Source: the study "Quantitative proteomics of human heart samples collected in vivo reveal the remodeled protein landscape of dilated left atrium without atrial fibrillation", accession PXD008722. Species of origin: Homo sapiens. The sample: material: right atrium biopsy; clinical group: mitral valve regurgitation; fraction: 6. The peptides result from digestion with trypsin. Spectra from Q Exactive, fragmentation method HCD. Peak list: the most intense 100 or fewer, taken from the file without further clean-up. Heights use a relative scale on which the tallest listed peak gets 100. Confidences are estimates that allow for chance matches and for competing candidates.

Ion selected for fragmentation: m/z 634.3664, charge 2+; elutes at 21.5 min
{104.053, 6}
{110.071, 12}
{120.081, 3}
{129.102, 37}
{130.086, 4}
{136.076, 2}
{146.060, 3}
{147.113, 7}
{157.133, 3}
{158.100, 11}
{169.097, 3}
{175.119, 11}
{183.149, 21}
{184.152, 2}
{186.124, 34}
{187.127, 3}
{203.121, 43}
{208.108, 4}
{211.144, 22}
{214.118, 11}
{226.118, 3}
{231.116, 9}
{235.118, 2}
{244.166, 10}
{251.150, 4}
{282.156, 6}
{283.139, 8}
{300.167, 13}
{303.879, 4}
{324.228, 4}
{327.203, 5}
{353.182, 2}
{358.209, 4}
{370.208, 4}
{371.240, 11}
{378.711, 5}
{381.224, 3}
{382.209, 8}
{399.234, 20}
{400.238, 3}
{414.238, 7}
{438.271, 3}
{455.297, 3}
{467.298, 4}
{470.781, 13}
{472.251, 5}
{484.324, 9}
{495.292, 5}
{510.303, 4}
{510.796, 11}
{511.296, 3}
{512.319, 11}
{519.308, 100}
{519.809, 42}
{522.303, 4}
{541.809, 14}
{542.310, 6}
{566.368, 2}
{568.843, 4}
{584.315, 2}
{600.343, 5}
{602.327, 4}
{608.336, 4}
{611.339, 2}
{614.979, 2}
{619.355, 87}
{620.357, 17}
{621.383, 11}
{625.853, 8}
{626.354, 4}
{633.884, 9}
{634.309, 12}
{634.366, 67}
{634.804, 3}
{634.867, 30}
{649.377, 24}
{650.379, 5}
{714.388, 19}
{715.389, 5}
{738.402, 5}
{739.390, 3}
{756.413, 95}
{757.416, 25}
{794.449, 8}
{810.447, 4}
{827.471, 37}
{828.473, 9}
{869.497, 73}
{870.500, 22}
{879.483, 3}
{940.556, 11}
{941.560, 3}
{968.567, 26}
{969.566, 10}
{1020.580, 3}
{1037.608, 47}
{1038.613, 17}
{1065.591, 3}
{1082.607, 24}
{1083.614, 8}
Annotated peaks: y6 = 756.413; y5 = 619.355; y7 = 869.497; prec^2 = 634.366; b2 = 186.124; prec^2 isotope = 634.867; y8 = 968.567; y6 isotope = 757.416; y9 = 1082.607; b6 = 649.377; y7 isotope = 870.500; b4 = 399.234; y5 isotope = 620.357; y9^2 = 541.809; b3 = 300.167; imm H = 110.071; internal NV = 214.118; b5 = 512.319; a6 = 621.383; a4 = 371.240; y1 = 175.119; y8 isotope = 969.566; a5 = 484.324; b4-17 = 382.209; y9 isotope = 1083.614; prec-17^2 = 625.853; b3-17 = 283.139; b3-18 = 282.156; y9^2 isotope = 542.310; y6^2 = 378.711; internal NVI = 327.203; y6-18 = 738.402; b6 isotope = 650.379; b5-17 = 495.292; internal IH = 251.150; y4 = 522.303; y3-17 = 358.209; y5-17 = 602.327; prec-17^2 isotope = 626.354; y6-17 = 739.390; imm F = 120.081; b2-17 = 169.097; b4-18 = 381.224; internal KNVI = 455.297; y9-17 = 1065.591; b4 isotope = 400.238; b2 isotope = 187.127; internal HP = 235.118
Interpretation: GKNVIHPFLSR
Conf.: 0.99
Mods: none | Precursor error: -1.1 ppm | Explained intensity: 56% | Backbone bonds with an ion: 7 of 10 | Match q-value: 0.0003 | Protein: Valine--tRNA ligase (VARS1, P26640) | Location: 561-571 | Taxon: Homo sapiens | Neutral mass: 1266.718 Da | Residues whose order the peaks leave open: G1-K2, F8-S10